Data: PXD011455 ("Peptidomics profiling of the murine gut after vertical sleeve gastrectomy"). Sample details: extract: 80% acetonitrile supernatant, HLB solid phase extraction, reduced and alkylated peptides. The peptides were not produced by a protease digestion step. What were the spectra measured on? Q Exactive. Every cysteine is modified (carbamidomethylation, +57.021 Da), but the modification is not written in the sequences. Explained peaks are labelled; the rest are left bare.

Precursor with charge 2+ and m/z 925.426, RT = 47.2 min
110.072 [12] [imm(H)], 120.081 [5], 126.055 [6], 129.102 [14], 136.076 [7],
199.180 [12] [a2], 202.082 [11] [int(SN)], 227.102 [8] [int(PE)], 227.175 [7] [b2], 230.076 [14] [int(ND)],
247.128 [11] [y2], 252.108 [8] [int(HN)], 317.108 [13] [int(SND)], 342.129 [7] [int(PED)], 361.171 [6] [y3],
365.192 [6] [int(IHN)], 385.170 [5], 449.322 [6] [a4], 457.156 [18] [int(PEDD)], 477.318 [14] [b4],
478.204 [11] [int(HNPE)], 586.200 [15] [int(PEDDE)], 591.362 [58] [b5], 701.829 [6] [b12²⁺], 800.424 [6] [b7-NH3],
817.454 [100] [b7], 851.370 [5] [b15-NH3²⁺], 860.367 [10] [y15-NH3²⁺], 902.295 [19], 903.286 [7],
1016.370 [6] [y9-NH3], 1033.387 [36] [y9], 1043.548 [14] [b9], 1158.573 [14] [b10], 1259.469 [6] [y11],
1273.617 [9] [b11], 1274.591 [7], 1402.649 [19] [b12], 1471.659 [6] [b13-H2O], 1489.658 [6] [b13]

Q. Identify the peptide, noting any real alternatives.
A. LIIHNPEPEDDESNDL 0.99

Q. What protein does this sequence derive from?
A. Kallikrein 1-related peptidase b11 (Klk1b11, P15946), residues 106 to 121.